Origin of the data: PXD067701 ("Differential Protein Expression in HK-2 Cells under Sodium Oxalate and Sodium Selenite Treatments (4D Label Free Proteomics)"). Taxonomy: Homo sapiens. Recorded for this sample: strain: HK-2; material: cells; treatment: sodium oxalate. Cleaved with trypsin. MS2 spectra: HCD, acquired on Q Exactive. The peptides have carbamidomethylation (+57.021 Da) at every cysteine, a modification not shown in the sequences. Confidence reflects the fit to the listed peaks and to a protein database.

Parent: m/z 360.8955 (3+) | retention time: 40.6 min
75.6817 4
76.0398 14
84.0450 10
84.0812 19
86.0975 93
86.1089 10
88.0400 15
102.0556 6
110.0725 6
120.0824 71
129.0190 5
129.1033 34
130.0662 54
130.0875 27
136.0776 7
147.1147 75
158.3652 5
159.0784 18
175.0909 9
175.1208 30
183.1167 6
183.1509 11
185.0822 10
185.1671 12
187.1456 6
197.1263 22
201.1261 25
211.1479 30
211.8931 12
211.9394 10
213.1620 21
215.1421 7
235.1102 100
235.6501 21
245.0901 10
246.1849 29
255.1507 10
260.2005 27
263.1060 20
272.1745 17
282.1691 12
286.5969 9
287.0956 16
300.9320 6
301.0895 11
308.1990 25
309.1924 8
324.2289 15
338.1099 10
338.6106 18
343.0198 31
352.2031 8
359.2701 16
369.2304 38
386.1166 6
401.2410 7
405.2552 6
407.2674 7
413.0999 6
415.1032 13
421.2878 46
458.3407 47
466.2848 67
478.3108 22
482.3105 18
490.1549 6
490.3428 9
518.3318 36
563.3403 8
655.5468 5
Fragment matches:
  86.0975 immonium L/I
  175.1208 y1
  183.1509 a2
  211.1479 b2
  255.1507 y2-NH3
  272.1745 y2
  282.1691 y5++
  308.1990 internal PLP
  324.2289 b3
  352.2031 y3-NH3
  369.2304 y3
  405.2552 internal PLPP
  421.2878 b4
  466.2848 y4
  490.3428 a5
  518.3318 b5
  563.3403 y5
Best hit: LPLPPPPPPR
Certainty: very high
Calculated mass: 1079.6492 Da
Precursor error: +14.3 ppm
Bond coverage: 8 of 9
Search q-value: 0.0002
Source protein: Heterogeneous nuclear ribonucleoprotein K (HNRNPK, P61978)
Protein positions: 307-316
Taxon: Homo sapiens